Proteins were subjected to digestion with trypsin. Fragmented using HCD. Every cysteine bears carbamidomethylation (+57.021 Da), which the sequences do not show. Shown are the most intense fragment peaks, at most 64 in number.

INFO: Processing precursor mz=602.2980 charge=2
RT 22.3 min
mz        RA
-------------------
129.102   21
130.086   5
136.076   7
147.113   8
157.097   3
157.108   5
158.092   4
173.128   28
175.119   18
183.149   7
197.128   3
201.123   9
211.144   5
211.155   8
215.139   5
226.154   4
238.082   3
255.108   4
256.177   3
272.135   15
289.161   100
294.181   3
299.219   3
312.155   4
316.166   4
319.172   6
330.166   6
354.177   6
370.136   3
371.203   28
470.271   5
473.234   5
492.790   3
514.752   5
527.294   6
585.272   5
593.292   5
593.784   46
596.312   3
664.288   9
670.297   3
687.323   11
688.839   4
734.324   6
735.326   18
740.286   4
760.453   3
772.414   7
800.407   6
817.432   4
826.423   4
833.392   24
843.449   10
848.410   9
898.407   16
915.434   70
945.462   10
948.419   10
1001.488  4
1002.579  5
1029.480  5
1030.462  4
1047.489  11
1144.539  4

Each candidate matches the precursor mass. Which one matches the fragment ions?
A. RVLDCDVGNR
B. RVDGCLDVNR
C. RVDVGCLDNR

Option C. Count the b and y ions that match: 7 for A, 9 for B and 14 for C.

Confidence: very high
Labelled peaks:
129.102: int VG-28
157.097: int VG
157.108: y1-18
158.092: y1-17
175.119: y1
256.177: b2
272.135: y2-17
289.161: y2
354.177: b3-17
371.203: b3
470.271: b4
527.294: b5
593.292: p-18^2
593.784: p-17^2
670.297: b6-17
687.323: b6
734.324: y6
772.414: a7
800.407: b7
833.392: y7
898.407: b8-17
915.434: b8
948.419: y8
1001.488: a9
1029.480: b9
1030.462: y9-17
1047.489: y9